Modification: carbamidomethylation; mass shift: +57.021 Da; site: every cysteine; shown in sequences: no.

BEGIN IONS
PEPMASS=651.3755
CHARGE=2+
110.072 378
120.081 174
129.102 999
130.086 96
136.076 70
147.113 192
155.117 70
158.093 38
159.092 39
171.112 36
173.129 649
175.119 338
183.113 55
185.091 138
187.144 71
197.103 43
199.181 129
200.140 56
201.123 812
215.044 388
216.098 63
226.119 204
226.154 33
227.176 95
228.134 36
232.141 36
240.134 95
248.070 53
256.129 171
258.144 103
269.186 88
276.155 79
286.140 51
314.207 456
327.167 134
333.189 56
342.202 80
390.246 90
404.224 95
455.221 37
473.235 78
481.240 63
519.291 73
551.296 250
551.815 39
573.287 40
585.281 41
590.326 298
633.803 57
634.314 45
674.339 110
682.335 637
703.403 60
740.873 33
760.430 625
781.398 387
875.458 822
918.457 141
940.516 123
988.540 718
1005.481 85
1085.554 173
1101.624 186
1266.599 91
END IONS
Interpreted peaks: y1 +R at 175.119, y3 +SK at 390.246, y4 +E at 519.291, y5 +A at 590.326, y6 +L at 703.403, y7 +G at 760.430, y8 +D at 875.458, y9 +L at 988.540, y10 +I at 1101.624, b2 +SL at 201.123, b3 +I at 314.207, y1-17 at 158.093, b2-18 at 183.113, a2 at 173.129, internal GL at 171.112, internal LI-28 at 199.181, internal LI at 227.176, internal LDG at 286.140, internal ILD at 342.202
Candidate sequences:
1) SLILDGLAESKR [99%]
Formula: C56H100N16O19
Theoretical neutral mass: 1300.7351 Da
Error: +1.1 ppm
Intensity explained: 47%
Cleavages seen: 9 of 11
Protein: peptidylprolyl isomerase (LOC100824311, I1I6Q4)
Measured neutral mass: 1300.736 Da
Residues the ladder does not order: S1-L2, S10-K11

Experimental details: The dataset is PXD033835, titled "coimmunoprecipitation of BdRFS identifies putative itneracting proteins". Biological source: Brachypodium distachyon. Proteolytic enzyme: trypsin. What were the spectra measured on? Q Exactive HF. Fragments with a clear isotope pattern were recalculated as singly charged ions.